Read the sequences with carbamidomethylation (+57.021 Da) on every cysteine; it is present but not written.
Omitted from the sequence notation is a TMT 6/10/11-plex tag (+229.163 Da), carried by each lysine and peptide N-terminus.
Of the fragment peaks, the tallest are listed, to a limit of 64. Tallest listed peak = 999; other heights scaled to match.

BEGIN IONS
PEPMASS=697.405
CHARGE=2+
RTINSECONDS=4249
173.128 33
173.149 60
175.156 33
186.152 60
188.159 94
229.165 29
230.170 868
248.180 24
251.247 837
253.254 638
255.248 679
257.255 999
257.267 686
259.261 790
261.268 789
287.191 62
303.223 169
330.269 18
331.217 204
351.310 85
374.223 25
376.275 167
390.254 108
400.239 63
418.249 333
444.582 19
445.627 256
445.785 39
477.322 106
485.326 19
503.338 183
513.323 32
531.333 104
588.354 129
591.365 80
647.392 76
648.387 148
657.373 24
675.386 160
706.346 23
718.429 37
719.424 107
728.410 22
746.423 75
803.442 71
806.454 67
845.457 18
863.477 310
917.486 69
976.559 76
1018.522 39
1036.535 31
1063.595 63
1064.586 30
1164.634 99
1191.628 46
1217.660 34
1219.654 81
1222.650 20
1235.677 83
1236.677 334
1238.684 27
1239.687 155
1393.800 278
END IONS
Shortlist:
1. TSIGSAGNTK, probability 0.99
PTMs: only the fixed ones | Protein: Uncharacterized protein (MGAL_10B003552, A0A8B6D8M5) | Protein's organism: Mytilus galloprovincialis | Order taken from the database: none
Explained peaks:
- 230.170: intact tag
- 303.223: a1
- 331.217: b1
- 376.275: y1
- 390.254: a2
- 400.239: b2-H2O
- 418.249: b2
- 477.322: y2
- 503.338: a3
- 513.323: b3-H2O
- 531.333: b3
- 588.354: b4
- 591.365: y3
- 647.392: a5
- 648.387: y4
- 657.373: b5-H2O
- 675.386: b5
- 718.429: a6
- 719.424: y5
- 728.410: b6-H2O
- 746.423: b6
- 803.442: b7
- 806.454: y6
- 863.477: y7
- 917.486: b8
- 976.559: y8
- 1063.595: y9
- 1393.800: precursor

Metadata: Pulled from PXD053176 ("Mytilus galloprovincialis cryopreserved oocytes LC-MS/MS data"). Sample source (organism): Mytilus galloprovincialis. Conditions of this sample: material: oocytes; multiplexed conditions: seawater control, DMSO 1.5 M, ethylene glycol 1.5 M, each cryoprotectant with flash freezing or monitored slow freezing; fraction: 5. Cleavage enzyme: trypsin. The experiment used LTQ Orbitrap Elite as its mass spectrometer.